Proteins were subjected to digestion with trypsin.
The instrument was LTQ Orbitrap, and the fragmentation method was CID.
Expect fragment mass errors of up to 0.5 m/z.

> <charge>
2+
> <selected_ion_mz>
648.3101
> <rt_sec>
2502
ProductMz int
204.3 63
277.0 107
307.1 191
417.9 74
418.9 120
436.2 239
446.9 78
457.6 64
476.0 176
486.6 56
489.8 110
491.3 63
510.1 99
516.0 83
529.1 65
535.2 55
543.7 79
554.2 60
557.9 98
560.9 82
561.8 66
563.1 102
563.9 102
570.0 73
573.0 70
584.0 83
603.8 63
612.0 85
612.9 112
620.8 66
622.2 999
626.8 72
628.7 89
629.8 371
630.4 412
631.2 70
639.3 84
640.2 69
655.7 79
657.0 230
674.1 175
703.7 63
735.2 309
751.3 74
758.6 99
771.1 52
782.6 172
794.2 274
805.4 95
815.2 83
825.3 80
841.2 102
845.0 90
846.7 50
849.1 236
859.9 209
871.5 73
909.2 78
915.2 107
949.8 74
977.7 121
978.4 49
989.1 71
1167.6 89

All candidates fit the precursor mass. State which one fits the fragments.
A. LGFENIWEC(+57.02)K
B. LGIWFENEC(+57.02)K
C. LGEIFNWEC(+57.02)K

The answer is A.

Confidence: 99%
Matched peaks: y2 at 307.1, y3 at 436.2, y4 at 622.2, y5 at 735.2, y6 at 849.1, y7 at 978.4, y7 2+ at 489.8, y8 2+ at 563.1, b6 at 674.1, precursor-H2O 2+ at 639.3